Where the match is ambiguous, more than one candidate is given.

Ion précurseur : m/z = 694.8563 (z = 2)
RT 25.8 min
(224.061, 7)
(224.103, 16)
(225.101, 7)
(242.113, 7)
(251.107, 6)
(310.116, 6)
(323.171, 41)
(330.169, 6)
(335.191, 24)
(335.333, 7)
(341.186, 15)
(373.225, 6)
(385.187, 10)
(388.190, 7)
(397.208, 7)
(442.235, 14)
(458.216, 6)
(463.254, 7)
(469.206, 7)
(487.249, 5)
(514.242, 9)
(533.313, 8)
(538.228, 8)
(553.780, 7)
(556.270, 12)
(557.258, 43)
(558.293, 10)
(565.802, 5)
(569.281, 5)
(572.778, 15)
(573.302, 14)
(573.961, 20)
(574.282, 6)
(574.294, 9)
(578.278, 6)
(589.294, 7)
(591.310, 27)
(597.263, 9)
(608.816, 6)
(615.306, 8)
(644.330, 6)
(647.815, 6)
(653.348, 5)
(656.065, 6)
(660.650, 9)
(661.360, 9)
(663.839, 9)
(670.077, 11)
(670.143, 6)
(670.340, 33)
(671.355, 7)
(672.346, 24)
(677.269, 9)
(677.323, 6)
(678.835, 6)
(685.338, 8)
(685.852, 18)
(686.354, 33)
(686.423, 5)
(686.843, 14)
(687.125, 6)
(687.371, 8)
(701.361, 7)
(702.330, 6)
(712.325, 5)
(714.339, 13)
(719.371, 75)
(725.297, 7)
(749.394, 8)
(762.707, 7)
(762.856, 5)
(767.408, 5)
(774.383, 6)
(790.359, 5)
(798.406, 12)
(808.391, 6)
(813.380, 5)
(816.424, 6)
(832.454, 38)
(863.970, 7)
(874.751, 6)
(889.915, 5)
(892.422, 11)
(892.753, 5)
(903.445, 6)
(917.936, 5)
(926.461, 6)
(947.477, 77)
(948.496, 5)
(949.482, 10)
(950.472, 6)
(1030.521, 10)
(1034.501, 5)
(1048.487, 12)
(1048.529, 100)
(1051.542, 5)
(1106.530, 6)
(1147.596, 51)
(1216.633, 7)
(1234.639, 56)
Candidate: [+57.0215]-PSVTDIQQQTSK (0.85); alternatively another sequence or form (0.15)
Chemical formula: C57H97N17O23
Matched intensity: 59%
Cleavages seen: 9 of 11
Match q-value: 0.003
Measured neutral mass: 1387.698 Da
Order not shown by the fragments: T10-K12
Fragment annotation: y9 1048.53, y8 947.48, y6 719.37, y11 1234.64, y10 1147.60, b5 557.26, b3-H2O 323.17, y7 832.45, prec-NH3 2+ 686.35, b6 670.34, y5 591.31, y3 335.19, prec-H2O 2+ 685.85, b2-H2O 224.10, b3 341.19, b4 442.24, y5-H2O 573.30, b7 798.41, internal-QQQ 385.19, y9-H2O 1030.52, y10 2+ 574.29, b2 242.11, y4 463.25, y6-H2O 701.36, y11-H2O 1216.63, y11-H2O 2+ 608.82, y6-NH3 702.33, internal-TDI 330.17, y5-NH3 574.28, b8 926.46

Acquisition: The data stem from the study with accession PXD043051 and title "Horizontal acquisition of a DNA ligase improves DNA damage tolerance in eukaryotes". The sample comes from Adineta vaga. Experimental condition: material: whole animal soluble protein extract. Protease used: trypsin. The instrument was timsTOF Pro.